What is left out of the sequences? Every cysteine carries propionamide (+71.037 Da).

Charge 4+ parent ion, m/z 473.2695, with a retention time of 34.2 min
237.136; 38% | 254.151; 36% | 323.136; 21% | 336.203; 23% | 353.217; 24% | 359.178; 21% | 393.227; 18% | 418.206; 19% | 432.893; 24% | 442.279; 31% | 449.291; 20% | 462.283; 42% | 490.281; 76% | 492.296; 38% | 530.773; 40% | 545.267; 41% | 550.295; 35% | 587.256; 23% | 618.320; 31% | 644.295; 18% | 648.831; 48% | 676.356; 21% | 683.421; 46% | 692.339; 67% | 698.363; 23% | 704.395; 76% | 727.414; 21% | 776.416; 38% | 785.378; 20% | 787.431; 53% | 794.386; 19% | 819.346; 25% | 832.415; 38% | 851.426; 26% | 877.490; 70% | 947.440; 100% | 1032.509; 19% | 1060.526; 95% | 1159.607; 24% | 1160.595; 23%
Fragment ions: y5 at 618.320, y7 at 832.415, y8 at 947.440, y9 at 1060.526, y9^2 at 530.773, y10 at 1159.607, y11^2 at 648.831, y11^3 at 432.893, y12^2 at 698.363, y14^2 at 776.416, y15^3 at 550.295, int(PGV) at 254.151, int(VVH) at 336.203, int(PGVV) at 353.217, int(GVVH) at 393.227, int(PGVVH) at 490.281
Candidate peptides:
- LKPGVVHVIDVDRGEEK 99%
Calculated mass: 1889.0371 Da; Error: +6.3 ppm; Intensity explained: 46%; Backbone bonds with an ion: 9 of 16; Protein's organism: Homo sapiens; Precursor neutral mass: 1889.049 Da

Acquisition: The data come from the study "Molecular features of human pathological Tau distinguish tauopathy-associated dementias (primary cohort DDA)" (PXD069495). Sample from Homo sapiens. Sample conditions: material: cerebral cortex; clinical group: chronic traumatic encephalopathy; extract: sarkosyl-insoluble fraction. Enzyme: trypsin. The peptides were measured on timsTOF Pro.